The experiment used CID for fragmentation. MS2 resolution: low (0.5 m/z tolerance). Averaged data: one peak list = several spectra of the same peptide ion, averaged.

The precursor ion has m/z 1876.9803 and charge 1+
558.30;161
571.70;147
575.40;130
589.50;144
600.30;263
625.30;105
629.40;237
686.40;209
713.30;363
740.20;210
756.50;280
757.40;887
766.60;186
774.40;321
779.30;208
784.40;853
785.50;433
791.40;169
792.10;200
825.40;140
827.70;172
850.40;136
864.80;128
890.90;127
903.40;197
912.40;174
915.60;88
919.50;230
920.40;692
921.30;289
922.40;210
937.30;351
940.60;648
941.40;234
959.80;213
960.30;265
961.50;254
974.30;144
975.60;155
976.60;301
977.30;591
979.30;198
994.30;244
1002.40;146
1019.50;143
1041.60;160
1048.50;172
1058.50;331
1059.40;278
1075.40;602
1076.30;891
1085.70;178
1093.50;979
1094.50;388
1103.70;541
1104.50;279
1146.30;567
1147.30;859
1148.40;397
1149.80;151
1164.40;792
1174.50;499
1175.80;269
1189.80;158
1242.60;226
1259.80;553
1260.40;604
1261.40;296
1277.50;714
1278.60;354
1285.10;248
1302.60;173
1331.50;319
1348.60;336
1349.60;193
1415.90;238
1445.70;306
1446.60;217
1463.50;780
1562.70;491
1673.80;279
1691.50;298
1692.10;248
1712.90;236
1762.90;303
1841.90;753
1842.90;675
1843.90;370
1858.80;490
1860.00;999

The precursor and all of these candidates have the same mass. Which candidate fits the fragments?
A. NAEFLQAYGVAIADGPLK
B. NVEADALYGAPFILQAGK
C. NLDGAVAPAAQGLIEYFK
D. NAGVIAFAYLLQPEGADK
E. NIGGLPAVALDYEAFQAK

A fits best. The b and y ions that match come to 20 for A, 9 for B, 1 for C, 3 for D and 1 for E.

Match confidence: very high
Peak assignments: [(600.30, "y(6)"), (713.30, "y(7)"), (784.40, "y(8)"), (940.60, "y(10)"), (1103.70, "y(11)"), (1174.50, "y(12)"), (1302.60, "y(13)"), (1562.70, "y(15)"), (1762.90, "y(17)"), (774.40, "b(7)"), (937.30, "b(8)"), (994.30, "b(9)"), (1093.50, "b(10)"), (1164.40, "b(11)"), (1277.50, "b(12)"), (1348.60, "b(13)"), (1463.50, "b(14)"), (1673.80, "y(16)-H2O"), (1075.40, "b(10)-H2O"), (1146.30, "b(11)-H2O"), (1445.70, "b(14)-H2O"), (1858.80, "precursor-H2O"), (785.50, "y(8) 13C"), (941.40, "y(10) 13C"), (1094.50, "b(10) 13C"), (1104.50, "y(11) 13C"), (1278.60, "b(12) 13C"), (1349.60, "b(13) 13C"), (1446.60, "b(14)-H2O 13C")]